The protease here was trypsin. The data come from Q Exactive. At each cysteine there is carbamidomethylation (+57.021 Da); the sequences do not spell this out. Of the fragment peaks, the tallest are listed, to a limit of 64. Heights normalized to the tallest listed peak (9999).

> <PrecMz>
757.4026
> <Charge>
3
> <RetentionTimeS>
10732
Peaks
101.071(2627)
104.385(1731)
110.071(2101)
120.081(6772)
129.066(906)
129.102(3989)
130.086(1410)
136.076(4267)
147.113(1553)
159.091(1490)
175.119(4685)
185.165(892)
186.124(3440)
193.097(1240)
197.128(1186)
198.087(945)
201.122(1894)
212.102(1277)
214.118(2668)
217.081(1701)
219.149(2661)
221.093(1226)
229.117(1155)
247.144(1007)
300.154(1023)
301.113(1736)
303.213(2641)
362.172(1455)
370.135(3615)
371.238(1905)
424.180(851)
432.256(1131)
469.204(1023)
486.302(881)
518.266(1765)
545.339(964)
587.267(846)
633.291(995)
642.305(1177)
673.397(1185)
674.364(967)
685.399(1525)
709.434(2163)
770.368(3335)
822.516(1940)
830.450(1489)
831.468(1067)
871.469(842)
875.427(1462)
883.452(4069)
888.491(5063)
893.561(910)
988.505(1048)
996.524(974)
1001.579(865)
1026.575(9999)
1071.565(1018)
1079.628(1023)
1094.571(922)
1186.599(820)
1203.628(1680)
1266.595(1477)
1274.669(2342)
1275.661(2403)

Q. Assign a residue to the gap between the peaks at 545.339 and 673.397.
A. It works out to 128.058, which fits glutamine (Q) (residue mass 128.059).

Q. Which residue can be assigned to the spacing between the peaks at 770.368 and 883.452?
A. The observed gap, 113.084, agrees with the residue mass of leucine or isoleucine (L/I), 113.084.

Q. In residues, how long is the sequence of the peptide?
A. Length: 20 residues.

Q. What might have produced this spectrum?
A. KPETDAQLIADSISQQLEKR
Probability correct: 0.99

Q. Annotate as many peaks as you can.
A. [(175.119, "y1 +R"), (303.213, "y2 +K"), (432.256, "y3 +E"), (545.339, "y4 +L"), (673.397, "y5 +Q"), (888.491, "y7 +SQ"), (1001.579, "y8 +I"), (1203.628, "y10 +DS"), (1274.669, "y11 +A"), (1071.565, "y19²⁺"), (642.305, "b6"), (770.368, "b7 +Q"), (883.452, "b8 +L"), (996.524, "b9 +I"), (871.469, "y7-NH3"), (1186.599, "y10-NH3"), (300.154, "internal IAD"), (101.071, "Q immonium")]